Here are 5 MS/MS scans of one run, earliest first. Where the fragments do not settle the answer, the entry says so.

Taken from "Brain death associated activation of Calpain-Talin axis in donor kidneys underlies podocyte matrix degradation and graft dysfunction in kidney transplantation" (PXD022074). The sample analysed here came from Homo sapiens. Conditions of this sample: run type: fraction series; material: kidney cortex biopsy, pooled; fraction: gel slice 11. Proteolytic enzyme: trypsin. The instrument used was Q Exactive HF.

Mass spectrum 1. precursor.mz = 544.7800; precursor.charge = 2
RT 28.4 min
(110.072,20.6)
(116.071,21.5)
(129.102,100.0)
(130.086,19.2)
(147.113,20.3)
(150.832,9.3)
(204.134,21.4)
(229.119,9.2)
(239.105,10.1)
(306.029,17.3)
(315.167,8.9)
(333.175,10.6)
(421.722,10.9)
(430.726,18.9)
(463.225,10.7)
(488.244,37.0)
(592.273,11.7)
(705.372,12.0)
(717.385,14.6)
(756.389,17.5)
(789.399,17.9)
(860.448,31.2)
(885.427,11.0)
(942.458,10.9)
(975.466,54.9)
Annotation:
- 129.102: y1-H2O
- 975.466: y8
- 488.244: y8 2+
- 860.448: y7
- 204.134: y2
- 147.113: y1
- 130.086: y1-NH3
- 430.726: y7 2+
- 756.389: b6
- 717.385: y6
- 885.427: b7
- 421.722: y7-H2O 2+
- 942.458: b8
- 463.225: b8-NH3 2+
- 333.175: y3
- 229.119: b2
- 315.167: y3-H2O
Assignment: LDE[Methyl]LRDEGK
Confidence in the match: fair

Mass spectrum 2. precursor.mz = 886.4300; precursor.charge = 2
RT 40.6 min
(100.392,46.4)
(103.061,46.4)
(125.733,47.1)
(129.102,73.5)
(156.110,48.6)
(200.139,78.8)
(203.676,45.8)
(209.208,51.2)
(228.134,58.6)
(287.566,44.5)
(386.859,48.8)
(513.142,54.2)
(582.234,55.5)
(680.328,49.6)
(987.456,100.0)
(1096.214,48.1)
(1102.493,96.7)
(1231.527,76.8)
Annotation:
- 987.456: y8
- 1102.493: y9
- 200.139: a2
- 1231.527: y10
- 228.134: b2
- 680.328: y11 2+
Assignment: NLGQKEN[Deamidated]GNYIMYAR
Confidence in the match: good
Theoretical neutral mass: 1770.8359 Da; Protein's organism: Homo sapiens

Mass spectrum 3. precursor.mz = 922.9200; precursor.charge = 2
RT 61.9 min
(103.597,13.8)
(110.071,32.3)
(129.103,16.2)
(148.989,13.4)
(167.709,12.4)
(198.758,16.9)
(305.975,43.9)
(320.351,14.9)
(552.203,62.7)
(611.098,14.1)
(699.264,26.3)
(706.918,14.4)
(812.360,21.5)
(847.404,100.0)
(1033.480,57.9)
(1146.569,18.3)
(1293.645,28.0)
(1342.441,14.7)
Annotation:
- 847.404: y8
- 552.203: b5
- 1033.480: y9
- 110.071: imm H
- 1293.645: y11
- 699.264: b6
- 812.360: b7
- 1146.569: y10
Assignment: [Acetyl]-DEAGHFLWPGFGENAR
Confidence in the match: speculative

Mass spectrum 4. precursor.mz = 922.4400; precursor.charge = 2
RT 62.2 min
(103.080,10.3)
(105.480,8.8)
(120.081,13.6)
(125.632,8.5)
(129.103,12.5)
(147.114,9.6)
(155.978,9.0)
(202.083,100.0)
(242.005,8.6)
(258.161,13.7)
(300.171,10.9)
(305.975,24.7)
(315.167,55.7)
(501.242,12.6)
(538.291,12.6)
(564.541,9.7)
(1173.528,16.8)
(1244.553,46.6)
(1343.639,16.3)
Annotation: nothing assigned
Assignment: not identified

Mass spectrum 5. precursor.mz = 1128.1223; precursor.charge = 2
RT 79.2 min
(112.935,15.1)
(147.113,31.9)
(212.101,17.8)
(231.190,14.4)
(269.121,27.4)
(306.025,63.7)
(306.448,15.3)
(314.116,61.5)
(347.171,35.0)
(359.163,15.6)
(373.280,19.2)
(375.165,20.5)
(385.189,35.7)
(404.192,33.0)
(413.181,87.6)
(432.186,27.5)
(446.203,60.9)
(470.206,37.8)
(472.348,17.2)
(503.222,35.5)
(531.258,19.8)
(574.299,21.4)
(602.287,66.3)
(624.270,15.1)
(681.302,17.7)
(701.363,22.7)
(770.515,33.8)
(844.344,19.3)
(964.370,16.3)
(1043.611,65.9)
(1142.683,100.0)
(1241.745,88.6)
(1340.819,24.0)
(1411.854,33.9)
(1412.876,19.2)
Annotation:
- 1142.683: y10
- 1241.745: y11
- 413.181: b4
- 1043.611: y9
- 314.116: b3
- 446.203: int(PGGYA)
- 470.206: b5
- 385.189: a4
- 1411.854: y13
- 770.515: y7
- 147.113: y1
- 269.121: int(GPGG)
- 1340.819: y12
- 375.165: int(PGGY)
- 844.344: b9
- 373.280: y3
- 212.101: int(GPG)
- 681.302: b8
- 472.348: y4
- 624.270: b7
Assignment: C[Pyro-carbamidomethyl]VAVGPGGYAVVVC[Carbamidomethyl]IGQIVLLK
Confidence in the match: fair